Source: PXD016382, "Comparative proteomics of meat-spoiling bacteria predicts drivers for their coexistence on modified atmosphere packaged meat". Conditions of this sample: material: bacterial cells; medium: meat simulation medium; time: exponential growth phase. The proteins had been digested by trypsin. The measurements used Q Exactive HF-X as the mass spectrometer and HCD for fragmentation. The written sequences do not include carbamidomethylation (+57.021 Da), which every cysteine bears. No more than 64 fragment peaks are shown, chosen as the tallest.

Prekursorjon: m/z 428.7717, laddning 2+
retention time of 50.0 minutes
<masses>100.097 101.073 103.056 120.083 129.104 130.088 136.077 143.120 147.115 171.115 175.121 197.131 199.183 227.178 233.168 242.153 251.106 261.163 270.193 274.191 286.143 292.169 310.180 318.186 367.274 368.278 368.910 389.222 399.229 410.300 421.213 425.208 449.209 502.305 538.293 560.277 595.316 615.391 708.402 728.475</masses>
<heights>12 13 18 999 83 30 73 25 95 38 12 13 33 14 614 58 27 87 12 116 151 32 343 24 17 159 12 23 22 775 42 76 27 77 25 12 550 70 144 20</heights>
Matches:
- GALLLDVR	fairly high, 90%
Modifications: none
Precursor mass error: +12.9 ppm
Bonds covered: 6 of 7
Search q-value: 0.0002
From protein: FAD-dependent oxidoreductase (RAK27_05870, A0AAW9JRE2)
Observed mass: 855.529 Da
Residues whose order the peaks leave open: G1-A2
Identified fragments: y1 at 175.121; y2 at 274.191; y3 at 389.222; y4 at 502.305; y5 at 615.391; y6 at 728.475; b3 at 242.153; a2 at 101.073
Likely interfering peptide: FLGLDYK, 2+, precursor 428.24. Ions: y1 at 147.115; b2 at 261.163; y2 at 310.180; b3 at 318.186; y3 at 425.208; y4 at 538.293; y5 at 595.316; y6 at 708.402